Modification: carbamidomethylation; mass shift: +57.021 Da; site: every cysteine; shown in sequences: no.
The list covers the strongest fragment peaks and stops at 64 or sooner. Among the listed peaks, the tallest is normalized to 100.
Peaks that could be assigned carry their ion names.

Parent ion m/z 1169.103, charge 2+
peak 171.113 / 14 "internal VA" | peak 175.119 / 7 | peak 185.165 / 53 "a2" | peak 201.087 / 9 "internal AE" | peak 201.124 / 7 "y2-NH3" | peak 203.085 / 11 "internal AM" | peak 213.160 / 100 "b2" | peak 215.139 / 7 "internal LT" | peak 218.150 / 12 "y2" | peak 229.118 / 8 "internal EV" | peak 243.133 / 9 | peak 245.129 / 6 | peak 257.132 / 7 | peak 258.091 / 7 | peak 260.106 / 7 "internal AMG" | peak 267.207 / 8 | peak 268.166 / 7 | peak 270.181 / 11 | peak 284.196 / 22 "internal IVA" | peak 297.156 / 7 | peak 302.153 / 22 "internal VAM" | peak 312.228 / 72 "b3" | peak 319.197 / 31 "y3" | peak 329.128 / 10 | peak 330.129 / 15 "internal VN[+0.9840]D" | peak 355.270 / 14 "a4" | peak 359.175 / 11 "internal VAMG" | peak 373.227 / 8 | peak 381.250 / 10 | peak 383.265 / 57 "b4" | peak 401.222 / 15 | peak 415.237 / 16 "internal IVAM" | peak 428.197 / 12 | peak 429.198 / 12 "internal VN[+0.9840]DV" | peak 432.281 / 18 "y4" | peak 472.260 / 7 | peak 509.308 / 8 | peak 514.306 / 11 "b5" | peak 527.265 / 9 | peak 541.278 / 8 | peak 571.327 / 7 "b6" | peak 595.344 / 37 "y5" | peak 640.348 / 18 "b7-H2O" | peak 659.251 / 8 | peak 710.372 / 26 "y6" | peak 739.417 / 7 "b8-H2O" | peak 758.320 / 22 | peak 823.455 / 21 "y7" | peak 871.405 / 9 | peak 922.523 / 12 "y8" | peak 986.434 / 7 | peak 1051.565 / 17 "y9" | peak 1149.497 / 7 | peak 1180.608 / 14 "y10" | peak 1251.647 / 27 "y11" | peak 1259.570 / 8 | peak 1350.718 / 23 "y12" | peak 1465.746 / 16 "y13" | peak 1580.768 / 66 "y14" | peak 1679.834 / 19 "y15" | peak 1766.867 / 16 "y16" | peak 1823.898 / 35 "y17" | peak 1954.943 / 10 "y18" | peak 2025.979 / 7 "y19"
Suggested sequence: VIVAMGSVN[+0.9840]DVAEEVIDYLTAK
Confidence in the match: very high, 99%
Modifications: deamidation on N9
Formula: C103H169N23O36S
Calculated monoisotopic mass: 2336.1821 Da
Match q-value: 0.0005
Residues the ladder does not order: V1-I2, A21-K22

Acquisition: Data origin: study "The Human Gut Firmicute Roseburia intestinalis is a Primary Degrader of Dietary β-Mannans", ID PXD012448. This sample is of Roseburia intestinalis L1-82 origin. The enzyme used for digestion was trypsin. Instrument used: Q Exactive. Fragmentation used: HCD.